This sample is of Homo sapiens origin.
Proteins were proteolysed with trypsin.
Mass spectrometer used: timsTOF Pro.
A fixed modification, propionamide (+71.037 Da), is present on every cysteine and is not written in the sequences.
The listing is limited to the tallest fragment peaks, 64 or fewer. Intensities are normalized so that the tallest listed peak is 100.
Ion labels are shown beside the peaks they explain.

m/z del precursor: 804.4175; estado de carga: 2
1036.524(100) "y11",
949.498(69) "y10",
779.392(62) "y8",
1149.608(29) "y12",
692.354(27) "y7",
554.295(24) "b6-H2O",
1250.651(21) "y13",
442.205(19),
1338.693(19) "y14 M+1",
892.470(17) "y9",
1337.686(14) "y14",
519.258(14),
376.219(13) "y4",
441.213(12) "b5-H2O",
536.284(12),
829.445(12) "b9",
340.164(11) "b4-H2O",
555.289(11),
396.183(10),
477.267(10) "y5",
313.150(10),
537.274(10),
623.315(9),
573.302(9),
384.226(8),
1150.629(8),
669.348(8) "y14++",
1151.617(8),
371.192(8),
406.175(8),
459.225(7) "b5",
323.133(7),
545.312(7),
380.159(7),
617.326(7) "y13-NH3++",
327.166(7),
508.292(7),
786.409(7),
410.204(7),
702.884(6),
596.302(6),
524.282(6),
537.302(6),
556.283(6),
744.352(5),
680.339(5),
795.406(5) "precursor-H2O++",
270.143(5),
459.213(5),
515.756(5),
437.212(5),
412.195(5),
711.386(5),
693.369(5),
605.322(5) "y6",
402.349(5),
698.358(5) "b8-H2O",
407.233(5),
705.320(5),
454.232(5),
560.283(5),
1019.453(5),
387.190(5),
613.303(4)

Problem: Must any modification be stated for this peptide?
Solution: None.

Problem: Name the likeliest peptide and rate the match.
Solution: GNVSTISGLSSQTTGAK
Confidence: almost certain, 99%
Lower-ranked matches: none found

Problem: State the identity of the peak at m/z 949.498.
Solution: Ion y10 is the peak at m/z 949.498: the last 10 residues (GLSSQTTGAK), charge 1+.

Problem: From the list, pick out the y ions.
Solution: y4, y5, y6, y7, y8, y9, y10, y11, y12, y13 and y14.

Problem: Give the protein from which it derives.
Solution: Neurobeachin (NBEA, Q8NFP9), residues 979 to 995.

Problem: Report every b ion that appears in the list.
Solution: b5 and b9.